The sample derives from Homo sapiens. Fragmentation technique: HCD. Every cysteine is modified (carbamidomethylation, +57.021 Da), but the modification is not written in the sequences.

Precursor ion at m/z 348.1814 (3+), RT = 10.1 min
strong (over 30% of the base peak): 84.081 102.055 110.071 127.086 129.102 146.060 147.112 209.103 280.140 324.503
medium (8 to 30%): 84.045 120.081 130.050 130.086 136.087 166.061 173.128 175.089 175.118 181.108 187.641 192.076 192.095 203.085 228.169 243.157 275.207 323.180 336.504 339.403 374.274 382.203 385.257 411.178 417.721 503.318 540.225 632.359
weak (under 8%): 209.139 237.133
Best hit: AHAMEEVKK - 99%
Elemental formula: C44H75N13O14S; Precursor error: -5.1 ppm; Share of listed intensity explained: 78%; Species: Homo sapiens; Measured neutral mass: 1041.522 Da; Order not fixed by the main ion series: none
Marked peaks: {"E-18 immonium": 84.045, "K-17 immonium": 84.081, "E immonium": 102.055, "H immonium": 110.071, "y1-18": 129.102, "y1-17": 130.086, "y1": 147.112, "internal AM-28": 175.089, "a2": 181.108, "y3^2+": 187.641, "internal AM": 203.085, "b2": 209.103, "internal VK": 228.169, "y4-18^2+": 243.157, "y2": 275.207, "b3": 280.140, "y8^3+": 324.503, "y3": 374.274, "y6^2+": 382.203, "b4": 411.178, "y7^2+": 417.721, "y4": 503.318, "b5": 540.225, "y5": 632.359}